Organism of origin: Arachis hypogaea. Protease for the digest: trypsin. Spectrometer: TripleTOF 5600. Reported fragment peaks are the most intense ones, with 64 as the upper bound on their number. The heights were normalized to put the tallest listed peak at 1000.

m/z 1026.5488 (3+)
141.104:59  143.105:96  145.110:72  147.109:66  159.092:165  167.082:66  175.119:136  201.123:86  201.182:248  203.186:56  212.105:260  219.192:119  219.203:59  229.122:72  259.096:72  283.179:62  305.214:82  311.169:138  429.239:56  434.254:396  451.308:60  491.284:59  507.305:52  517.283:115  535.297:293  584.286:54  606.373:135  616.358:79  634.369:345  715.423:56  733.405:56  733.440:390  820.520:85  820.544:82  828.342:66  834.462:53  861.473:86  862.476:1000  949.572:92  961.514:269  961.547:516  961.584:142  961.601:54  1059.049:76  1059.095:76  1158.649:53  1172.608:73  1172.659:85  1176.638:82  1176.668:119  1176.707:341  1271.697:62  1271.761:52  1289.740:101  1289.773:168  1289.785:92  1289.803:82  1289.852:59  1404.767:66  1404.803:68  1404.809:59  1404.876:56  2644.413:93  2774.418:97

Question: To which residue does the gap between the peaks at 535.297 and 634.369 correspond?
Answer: Taking the difference yields 99.072, in agreement with valine (V), residue mass 99.068.

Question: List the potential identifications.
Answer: (itraq8)-ETVVEVPNVSWEDIGGLENVK(itraq8)R
Reliability: 99%

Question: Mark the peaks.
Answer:
mz,ion
175.119,y1 +R
820.520,y4 +NVK(itraq8)
949.572,y5 +E
1176.707,y8 +GGL
1289.785,y9 +I
1404.809,y10 +D
1059.049,y16++
2644.413,y21
434.254,b1 +(itraq8)-E
535.297,b2 +T
634.369,b3 +V
733.440,b4 +V
862.476,b5 +E
961.547,b6 +V
1172.659,b8 +PN
1271.697,b9 +V
1271.761,y9-H2O
517.283,b2-H2O
616.358,b3-H2O
715.423,b4-H2O
507.305,a2
606.373,a3
201.123,internal-TV
311.169,internal-VPN
159.092,imm(W)
305.214,intact tag

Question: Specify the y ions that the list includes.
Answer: y1, y4, y5, y8, y9, y10, y16 and y21.

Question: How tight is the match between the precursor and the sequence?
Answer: Computed m/z 1026.5624, giving -13.3 ppm error.

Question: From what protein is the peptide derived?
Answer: Cell division cycle protein 48 (Ahy_A06g028577, A0A445CRD7), residues 481 to 502 (other genes whose proteins hold it: 2).

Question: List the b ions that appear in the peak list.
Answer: b1, b2, b3, b4, b5, b6, b8 and b9.